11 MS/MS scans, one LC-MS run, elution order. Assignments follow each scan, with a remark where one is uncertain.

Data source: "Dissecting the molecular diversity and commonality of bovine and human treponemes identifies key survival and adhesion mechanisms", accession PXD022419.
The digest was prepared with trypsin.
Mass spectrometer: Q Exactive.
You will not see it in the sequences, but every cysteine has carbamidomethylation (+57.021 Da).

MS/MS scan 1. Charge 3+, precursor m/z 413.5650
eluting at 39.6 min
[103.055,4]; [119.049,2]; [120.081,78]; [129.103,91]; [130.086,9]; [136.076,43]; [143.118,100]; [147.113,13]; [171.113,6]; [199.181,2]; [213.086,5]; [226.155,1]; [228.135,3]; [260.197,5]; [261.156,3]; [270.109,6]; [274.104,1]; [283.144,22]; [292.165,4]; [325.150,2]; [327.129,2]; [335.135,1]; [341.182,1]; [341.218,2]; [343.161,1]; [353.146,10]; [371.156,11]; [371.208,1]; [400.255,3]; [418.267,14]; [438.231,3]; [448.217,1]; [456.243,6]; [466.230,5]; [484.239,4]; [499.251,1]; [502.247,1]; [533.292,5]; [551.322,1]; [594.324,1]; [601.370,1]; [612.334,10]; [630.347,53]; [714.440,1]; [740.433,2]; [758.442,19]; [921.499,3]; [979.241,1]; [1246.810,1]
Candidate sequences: {"GIFYKPDGTLK": "99%"}
Elemental formula: C59H91N13O16
Intensity explained: 86%
Source protein: DAACS family dicarboxylate/amino acid:sodium(Na+) or proton (H+) symporter (gltP, S6A8F7)
Order not fixed by the main ion series: G1-I2, G8-T9
Identified fragments: 120.081 immonium F; 129.103 y1-H2O; 130.086 y1-NH3; 136.076 immonium Y; 143.118 a2; 147.113 y1; 171.113 b2; 213.086 int PD; 226.155 int KP; 260.197 y2; 270.109 int PDG; 274.104 int DGT; 292.165 int YK; 341.182 int KPD; 371.156 int PDGT; 371.208 y7-NH3^2; 400.255 y4-H2O; 418.267 y4; 484.239 int PDGTL; 533.292 y5; 612.334 y6-H2O; 630.347 y6; 740.433 y7-H2O; 758.442 y7; 921.499 y8

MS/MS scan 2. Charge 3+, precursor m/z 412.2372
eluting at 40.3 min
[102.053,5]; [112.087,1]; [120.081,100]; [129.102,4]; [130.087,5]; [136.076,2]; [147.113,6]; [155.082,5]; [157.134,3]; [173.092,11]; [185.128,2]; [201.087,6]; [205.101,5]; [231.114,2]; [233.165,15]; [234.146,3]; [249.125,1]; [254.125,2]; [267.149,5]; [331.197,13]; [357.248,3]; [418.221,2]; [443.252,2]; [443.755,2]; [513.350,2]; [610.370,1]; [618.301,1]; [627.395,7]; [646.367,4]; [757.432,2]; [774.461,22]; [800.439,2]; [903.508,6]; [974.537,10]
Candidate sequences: {"FIAEFNRPLK": "99%"}
Elemental formula: C59H91N15O14
Intensity explained: 80%
Source protein: Chaperone protein HtpG (htpG, S6A2X0)
Order not fixed by the main ion series: F1-I2, P8-L9
Identified fragments: 112.087 immonium R-NH3; 120.081 immonium F; 129.102 y1-H2O; 130.087 y1-NH3; 147.113 y1; 157.134 int IA-CO; 173.092 int AE-CO; 185.128 int IA; 201.087 int AE; 233.165 a2; 357.248 y3; 418.221 int FNR; 443.252 y7-H2O^2; 513.350 y4; 610.370 y5-NH3; 627.395 y5; 757.432 y6-NH3; 774.461 y6; 903.508 y7; 974.537 y8

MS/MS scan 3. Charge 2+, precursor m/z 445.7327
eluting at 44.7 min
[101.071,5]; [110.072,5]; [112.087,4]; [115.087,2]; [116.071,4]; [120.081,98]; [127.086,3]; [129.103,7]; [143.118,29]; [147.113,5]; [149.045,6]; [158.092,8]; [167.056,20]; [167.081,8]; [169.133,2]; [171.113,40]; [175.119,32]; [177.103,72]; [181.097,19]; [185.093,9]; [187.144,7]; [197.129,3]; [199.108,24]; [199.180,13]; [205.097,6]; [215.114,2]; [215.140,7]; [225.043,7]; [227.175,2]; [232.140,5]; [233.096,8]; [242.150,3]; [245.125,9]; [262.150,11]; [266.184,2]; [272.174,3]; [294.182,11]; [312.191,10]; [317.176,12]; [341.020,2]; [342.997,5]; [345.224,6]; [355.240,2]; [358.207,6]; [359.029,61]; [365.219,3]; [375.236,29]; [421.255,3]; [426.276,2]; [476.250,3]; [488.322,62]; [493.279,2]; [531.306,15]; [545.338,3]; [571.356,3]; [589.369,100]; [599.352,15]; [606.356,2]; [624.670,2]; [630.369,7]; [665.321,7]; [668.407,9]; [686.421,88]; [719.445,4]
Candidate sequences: {"EMVWLGR": "90%"}
Elemental formula: C40H63N11O10S
Intensity explained: 9%
Source protein: Carboxylesterase (TPE_0784, S5ZT34)
Order not fixed by the main ion series: E1-M2
Identified fragments: 112.087 immonium R-NH3; 158.092 y1-NH3; 175.119 y1; 215.114 y2-NH3; 232.140 y2; 233.096 a2; 345.224 y3; 531.306 y4; 630.369 y5
Likely also present: AVLLQAFK (2+, m/z 445.28): 147.113 y1; 171.113 b2; 294.182 y2; 365.219 y3; 493.279 y4; 606.356 y5; 719.445 y6

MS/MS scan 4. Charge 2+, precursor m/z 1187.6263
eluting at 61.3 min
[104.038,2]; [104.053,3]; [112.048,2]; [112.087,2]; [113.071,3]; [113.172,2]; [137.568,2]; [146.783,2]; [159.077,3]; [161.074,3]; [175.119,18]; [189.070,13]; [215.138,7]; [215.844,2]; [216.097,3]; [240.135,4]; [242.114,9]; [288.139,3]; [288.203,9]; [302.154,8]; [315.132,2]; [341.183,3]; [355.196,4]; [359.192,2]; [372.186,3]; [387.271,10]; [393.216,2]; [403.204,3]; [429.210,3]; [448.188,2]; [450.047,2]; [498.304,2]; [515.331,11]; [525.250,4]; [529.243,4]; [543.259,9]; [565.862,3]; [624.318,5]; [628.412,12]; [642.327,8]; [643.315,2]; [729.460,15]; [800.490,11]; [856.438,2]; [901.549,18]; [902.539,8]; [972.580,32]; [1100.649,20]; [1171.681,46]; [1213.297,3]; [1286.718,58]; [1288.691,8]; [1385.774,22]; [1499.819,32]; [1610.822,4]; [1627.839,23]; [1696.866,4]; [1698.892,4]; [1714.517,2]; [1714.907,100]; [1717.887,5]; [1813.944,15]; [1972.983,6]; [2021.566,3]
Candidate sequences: {"GMLTGTVSQNVDAQATATLQVLR": "99%"}
Elemental formula: C99H172N30O35S
Intensity explained: 77%
Source protein: Galactose/glucose-binding lipoprotein (mglB, S5ZXP6)
Order not fixed by the main ion series: G1-M2, G5-V7, S8-Q9
Identified fragments: 104.053 immonium M; 112.087 immonium R-NH3; 159.077 int TG; 161.074 a2; 175.119 y1; 189.070 b2; 215.138 int LT; 216.097 int SQ; 288.203 y2; 302.154 b3; 315.132 int DAQ; 359.192 int TGTV; 372.186 int AQAT; 387.271 y3; 403.204 b4; 429.210 int VSQN; 498.304 y4-NH3; 515.331 y4; 543.259 b6-H2O; 628.412 y5; 642.327 b7-H2O; 729.460 y6; 800.490 y7; 901.549 y8; 972.580 y9; 1100.649 y10; 1171.681 y11; 1286.718 y12; 1385.774 y13; 1499.819 y14; 1714.907 y16

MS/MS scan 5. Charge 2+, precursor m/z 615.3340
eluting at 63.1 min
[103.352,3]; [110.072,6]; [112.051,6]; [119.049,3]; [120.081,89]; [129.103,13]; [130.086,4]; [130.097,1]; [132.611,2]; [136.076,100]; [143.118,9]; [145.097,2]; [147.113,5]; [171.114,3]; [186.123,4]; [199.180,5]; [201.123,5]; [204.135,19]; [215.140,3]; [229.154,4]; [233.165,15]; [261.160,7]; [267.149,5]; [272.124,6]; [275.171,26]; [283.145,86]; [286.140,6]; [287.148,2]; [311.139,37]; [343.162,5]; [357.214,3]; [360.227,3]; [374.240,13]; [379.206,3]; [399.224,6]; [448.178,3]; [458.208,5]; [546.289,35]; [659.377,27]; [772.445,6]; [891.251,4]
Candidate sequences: {"YFFLIGDVAGK": "99%"}
Elemental formula: C61H88N12O15
Intensity explained: 89%
Source protein: Sigma factor regulatory protein (TPE_0741, S5ZKZ1)
Order not fixed by the main ion series: Y1-F2, G6-D7
Identified fragments: 120.081 immonium F; 129.103 y1-H2O; 130.086 y1-NH3; 136.076 immonium Y; 143.118 int IG-CO; 147.113 y1; 171.114 int IG; 186.123 y2-H2O; 204.135 y2; 233.165 int FL-CO; 261.160 int FL; 272.124 int GDV; 275.171 y3; 283.145 a2; 286.140 int IGD; 311.139 b2; 343.162 int GDVA; 357.214 y4-NH3; 374.240 y4; 399.224 int LIGD; 458.208 b3; 546.289 y6; 659.377 y7

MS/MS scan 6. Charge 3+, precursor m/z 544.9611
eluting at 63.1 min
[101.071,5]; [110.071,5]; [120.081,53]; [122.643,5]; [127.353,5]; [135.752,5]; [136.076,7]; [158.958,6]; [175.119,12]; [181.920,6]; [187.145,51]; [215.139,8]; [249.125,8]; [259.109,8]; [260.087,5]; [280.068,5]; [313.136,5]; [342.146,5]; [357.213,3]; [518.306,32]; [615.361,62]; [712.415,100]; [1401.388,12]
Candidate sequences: {"TIEFTLTDPPPFVR": "90%"}
Elemental formula: C77H117N17O22
Intensity explained: 79%
Source protein: MscS family small conductance mechanosenstiveion channel (tpn32, S6A0L1)
Order not fixed by the main ion series: T1-I2, E3-D8, P11-V13
Identified fragments: 120.081 immonium F; 175.119 y1; 187.145 a2; 215.139 b2; 249.125 int FT; 518.306 y4; 615.361 y5; 712.415 y6

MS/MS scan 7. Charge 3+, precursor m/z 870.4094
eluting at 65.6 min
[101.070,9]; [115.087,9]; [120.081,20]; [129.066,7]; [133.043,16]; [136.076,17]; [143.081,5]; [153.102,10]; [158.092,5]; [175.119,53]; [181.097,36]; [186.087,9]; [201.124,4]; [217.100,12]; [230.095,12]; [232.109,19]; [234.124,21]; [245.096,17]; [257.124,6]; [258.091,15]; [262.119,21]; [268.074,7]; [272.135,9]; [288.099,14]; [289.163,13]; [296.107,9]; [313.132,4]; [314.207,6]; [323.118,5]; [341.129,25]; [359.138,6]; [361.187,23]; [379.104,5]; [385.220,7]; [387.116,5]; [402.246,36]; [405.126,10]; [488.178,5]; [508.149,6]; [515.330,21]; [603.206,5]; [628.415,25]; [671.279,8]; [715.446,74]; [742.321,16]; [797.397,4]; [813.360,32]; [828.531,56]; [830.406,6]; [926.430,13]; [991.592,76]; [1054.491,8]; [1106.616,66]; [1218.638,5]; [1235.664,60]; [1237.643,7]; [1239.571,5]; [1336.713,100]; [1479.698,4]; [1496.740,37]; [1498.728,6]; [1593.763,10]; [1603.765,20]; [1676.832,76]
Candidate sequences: {"NFVYQGGFSDIAAGQQIAASMYDR": "90%"}
Elemental formula: C115H169N31O37S
Intensity explained: 22%
Source protein: Membrane lipoprotein TmpC (TPE_1411, S6A3W3)
Order not fixed by the main ion series: N1-F2, Y4-A13, G14-Q15, S20-D23
Identified fragments: 101.070 immonium Q; 120.081 immonium F; 136.076 immonium Y; 158.092 y1-NH3; 175.119 y1; 234.124 a2; 245.096 b2-NH3; 257.124 int AGQ; 262.119 b2; 272.135 y2-H2O; 361.187 b3; 671.279 y5; 742.321 y6; 813.360 y7; 926.430 y8; 1054.491 y9; 1239.571 y11
Likely also present: M[Oxidation]PCTEDYLSLILNR (2+, m/z 870.92): 289.163 y2; 402.246 y3; 405.126 b3; 515.330 y4; 628.415 y5; 715.446 y6; 828.531 y7; 991.592 y8; 1106.616 y9; 1235.664 y10; 1336.713 y11; 1496.740 y12

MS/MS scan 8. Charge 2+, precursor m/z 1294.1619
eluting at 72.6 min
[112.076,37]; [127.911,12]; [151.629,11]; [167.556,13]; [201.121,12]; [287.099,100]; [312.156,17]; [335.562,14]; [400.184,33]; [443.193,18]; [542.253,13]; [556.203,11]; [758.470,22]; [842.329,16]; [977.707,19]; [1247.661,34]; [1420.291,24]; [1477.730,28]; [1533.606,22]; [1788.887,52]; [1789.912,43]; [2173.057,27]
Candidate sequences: {"GNDLLQGTPDVMVCDTLTGNLLIK": "60%", "other": "40%"}
Identified fragments: 287.099 b3; 312.156 int PDV; 400.184 b4; 443.193 int PDVM; 758.470 y7; 1247.661 y11

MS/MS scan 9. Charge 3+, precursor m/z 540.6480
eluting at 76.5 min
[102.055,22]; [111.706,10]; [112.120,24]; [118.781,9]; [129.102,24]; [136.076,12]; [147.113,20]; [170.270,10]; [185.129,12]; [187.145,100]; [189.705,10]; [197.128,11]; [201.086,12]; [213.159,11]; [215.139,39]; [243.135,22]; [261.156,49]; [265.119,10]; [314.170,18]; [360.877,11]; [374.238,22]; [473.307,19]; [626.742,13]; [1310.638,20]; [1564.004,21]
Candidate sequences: {"TLIEYTIEALVLNK": "90%"}
Elemental formula: C75H126N16O23
Intensity explained: 76%
Source protein: Aminotransferase (TPE_1960, S6A8U4)
Order not fixed by the main ion series: T1-L2, I3-L10
Identified fragments: 102.055 immonium E; 129.102 y1-H2O; 136.076 immonium Y; 147.113 y1; 185.129 int AL; 187.145 a2; 197.128 b2-H2O; 201.086 int EA; 213.159 int LV; 215.139 b2; 243.135 int IE; 261.156 y2; 265.119 int YT; 314.170 int IEA; 374.238 y3; 473.307 y4

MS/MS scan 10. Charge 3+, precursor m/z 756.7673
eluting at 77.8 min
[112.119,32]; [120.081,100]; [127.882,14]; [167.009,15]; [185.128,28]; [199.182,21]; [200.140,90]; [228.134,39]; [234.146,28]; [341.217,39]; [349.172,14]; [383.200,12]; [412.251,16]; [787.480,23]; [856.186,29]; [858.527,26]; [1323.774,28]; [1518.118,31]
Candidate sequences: {"NLLAIAGTESGNGVIALVLIDSK": "90%"}
Elemental formula: C100H174N26O33
Intensity explained: 52%
Source protein: Antigen p83/100 (TPE_2735, S5ZR96)
Order not fixed by the main ion series: N1-L2, I5-I15, L17-I20, S22-K23
Identified fragments: 185.128 int LA; 200.140 a2; 228.134 b2; 234.146 y2; 341.217 b3; 349.172 y3; 412.251 b4; 787.480 y7; 858.527 y8

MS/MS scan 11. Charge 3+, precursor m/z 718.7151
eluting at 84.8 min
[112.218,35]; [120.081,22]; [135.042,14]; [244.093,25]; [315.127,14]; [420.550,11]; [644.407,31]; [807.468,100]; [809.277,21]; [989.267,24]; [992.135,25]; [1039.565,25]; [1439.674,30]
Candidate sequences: {"NEAVFLEQALTMYGLSVLR": "90%"}
Elemental formula: C97H156N24O29S
Intensity explained: 58%
Source protein: Serine--tRNA ligase (serS, S6A8Q3)
Order not fixed by the main ion series: N1-E2, V4-L10, T11-M12, G14-R19
Identified fragments: 120.081 immonium F; 244.093 b2; 315.127 b3; 644.407 y6; 807.468 y7; 1039.565 y9